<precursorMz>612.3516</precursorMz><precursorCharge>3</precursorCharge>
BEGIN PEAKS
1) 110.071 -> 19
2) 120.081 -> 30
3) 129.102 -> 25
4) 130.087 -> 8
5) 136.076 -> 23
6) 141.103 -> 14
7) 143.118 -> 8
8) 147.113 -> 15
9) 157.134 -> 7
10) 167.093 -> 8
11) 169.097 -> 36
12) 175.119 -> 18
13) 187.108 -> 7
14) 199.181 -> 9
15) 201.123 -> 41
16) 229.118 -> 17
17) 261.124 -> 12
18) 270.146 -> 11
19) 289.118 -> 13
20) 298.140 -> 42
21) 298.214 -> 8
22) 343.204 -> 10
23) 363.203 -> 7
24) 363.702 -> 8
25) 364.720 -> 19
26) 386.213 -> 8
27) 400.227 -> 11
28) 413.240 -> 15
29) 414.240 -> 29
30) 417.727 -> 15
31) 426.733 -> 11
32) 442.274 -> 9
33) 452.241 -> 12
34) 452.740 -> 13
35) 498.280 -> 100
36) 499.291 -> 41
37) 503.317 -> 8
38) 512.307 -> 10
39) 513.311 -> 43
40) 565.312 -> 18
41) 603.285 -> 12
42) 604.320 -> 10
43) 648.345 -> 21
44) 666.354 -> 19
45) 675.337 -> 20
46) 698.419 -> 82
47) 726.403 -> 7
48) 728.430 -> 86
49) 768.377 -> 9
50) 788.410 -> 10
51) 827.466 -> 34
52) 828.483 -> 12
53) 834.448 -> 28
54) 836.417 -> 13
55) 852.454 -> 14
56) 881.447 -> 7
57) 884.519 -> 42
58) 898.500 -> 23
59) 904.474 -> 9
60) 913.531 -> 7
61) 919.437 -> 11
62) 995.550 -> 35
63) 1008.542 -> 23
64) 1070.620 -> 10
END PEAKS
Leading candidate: HSVLGATVSVGVPQGVSLK, high, 99%
PTMs: none | Precursor mass error: +0.9 ppm | Cleavages seen: 9 of 18 | Stretches of unproven order: H1-A6, P13-Q14, G15-L18
Fragment assignments: 147.113: y1, 503.317: y5, 728.430: y7, 364.720: y7 2+, 884.519: y9, 1070.620: y11, 565.312: b6, 666.354: b7, 852.454: b9, 426.733: b9 2+, 1008.542: b11, 129.102: y1-H2O, 130.087: y1-NH3, 648.345: b7-H2O, 834.448: b9-H2O, 417.727: b9-H2O 2+, 110.071: imm H
Apparently also in the isolation window: DLPAEPELLAR, charge 2, m/z 612.34; its peaks: 175.119: y1, 229.118: b2, 698.419: y6, 827.466: y7, 898.500: y8, 995.550: y9

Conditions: The material is from Scophthalmus maximus. Sample details: material: liver lipid droplets; time: 48 hours post-injection; treatment: PBS injection (control). Peptides were generated by digestion with trypsin. Acquisition details: instrument Q Exactive HF, fragmentation HCD.